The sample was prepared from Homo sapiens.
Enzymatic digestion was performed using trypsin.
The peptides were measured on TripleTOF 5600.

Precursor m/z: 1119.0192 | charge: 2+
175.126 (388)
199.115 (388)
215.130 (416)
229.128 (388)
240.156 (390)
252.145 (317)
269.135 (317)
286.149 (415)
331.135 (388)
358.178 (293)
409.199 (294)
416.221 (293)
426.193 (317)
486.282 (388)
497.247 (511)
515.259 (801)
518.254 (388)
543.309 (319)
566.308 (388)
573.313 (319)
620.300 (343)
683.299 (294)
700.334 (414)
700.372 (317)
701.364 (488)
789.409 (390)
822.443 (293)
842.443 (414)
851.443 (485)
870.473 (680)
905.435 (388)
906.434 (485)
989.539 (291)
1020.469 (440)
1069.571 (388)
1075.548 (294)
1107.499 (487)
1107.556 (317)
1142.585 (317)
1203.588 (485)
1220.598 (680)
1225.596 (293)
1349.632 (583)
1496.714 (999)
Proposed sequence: ALDNTPEFELSDIFYFC[+57.0215]R (prob. 0.90)
Calculated monoisotopic mass: 2236.0147 Da
Error: +4.1 ppm
Cleavages seen: 7 of 17
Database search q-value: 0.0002
Protein: Glycerol-3-phosphate acyltransferase 4 (GPAT4, Q86UL3)
Position in protein: 103-120
Organism: Homo sapiens
Neutral mass: 2236.024 Da
Annotation:
1496.714  y11
515.259  b5
1220.598  y9
1349.632  y10
497.247  b5-H2O
1107.499  y8
1020.469  y7
905.435  y6